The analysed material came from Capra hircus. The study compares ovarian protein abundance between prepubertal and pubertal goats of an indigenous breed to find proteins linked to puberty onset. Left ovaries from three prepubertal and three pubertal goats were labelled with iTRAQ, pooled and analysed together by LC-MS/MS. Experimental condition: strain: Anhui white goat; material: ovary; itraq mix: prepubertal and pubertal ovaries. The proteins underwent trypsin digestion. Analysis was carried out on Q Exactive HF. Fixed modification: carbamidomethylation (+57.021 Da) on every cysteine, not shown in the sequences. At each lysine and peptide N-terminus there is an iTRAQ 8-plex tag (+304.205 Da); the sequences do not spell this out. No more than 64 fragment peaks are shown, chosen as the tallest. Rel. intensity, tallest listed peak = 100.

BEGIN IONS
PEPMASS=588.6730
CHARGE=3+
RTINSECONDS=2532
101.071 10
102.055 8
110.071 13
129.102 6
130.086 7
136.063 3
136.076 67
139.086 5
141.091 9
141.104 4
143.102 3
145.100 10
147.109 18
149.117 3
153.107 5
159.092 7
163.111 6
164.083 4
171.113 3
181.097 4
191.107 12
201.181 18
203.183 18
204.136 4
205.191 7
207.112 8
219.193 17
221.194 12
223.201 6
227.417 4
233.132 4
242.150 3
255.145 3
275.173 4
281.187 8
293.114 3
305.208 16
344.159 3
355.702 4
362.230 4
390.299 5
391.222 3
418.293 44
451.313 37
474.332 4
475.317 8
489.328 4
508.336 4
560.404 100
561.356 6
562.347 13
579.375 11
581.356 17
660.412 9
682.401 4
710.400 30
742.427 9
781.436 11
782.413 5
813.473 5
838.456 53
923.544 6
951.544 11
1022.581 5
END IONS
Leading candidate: LYEAGLAYQK
Certainty: secure
Modified residues: only the fixed ones
Formula: C68[13C]14H130N18[15N]2O22
Backbone bonds with an ion: 9 of 9
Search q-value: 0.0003
Observed mass: 1762.997 Da
Order not fixed by the main ion series: none
Fragment ions:
* 136.076 = imm(Y)
* 838.456 = b5
* 418.293 = b1
* 451.313 = y1
* 710.400 = b3
* 581.356 = b2
* 305.208 = tag ion
* 562.347 = y2-NH3
* 951.544 = b6
* 579.375 = y2
* 781.436 = b4
* 101.071 = imm(Q)
* 742.427 = y3
* 102.055 = imm(E)
* 923.544 = a6
* 390.299 = a1
* 813.473 = y4
* 1022.581 = b7
* 682.401 = a3
* 171.113 = int(GL)
* 242.150 = int(AGL)
* 293.114 = int(YE)